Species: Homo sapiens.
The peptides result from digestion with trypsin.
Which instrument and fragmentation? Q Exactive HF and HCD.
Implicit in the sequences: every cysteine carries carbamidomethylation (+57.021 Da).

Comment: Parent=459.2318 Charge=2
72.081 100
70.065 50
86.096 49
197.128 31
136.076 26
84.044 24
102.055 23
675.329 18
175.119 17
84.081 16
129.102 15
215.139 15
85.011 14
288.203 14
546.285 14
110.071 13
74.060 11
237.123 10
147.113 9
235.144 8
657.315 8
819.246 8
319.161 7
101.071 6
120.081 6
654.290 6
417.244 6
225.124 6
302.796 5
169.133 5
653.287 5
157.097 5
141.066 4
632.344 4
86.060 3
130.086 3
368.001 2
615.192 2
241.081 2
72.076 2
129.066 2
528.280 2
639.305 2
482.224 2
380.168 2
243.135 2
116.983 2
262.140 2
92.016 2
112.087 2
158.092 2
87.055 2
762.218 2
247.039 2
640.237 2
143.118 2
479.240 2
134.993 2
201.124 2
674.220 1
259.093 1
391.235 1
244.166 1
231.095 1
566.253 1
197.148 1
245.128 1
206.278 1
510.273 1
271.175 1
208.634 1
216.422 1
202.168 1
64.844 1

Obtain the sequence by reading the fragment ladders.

The neutral mass is 916.449 Da for the 2+ precursor at m/z 459.2318.

From the C-terminus, the y series, with water plus one proton (19.018) as its origin:
y1 175.119: +156.101 = R
y2 288.203: +113.084 = L/I
y3 417.244: +129.041 = E
y4 546.285: +129.041 = E
y5 675.329: +129.044 = E
What is left from the last y ion to MH+: 242.13 = a mass that would fit E + L/I, or K + N

Partial sequence: [242.13 Da]EEELR. L stands for leucine or isoleucine, which have the same mass.

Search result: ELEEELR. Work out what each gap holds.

242.13 Da is EL, whose residues add up to 242.127.
The whole peptide comes to 916.450 Da, against 916.449 measured.

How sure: 98%
What each peak is:
175.119,y1
288.203,y2
417.244,y3
546.285,y4
675.329,y5
243.135,b2
158.092,y1-NH3
271.175,y2-NH3
528.280,y4-H2O
657.315,y5-H2O
225.124,b2-H2O
102.055,a1
215.139,a2
84.044,Imm-E-H2O
86.096,Imm-L/I
112.087,Imm-R-NH3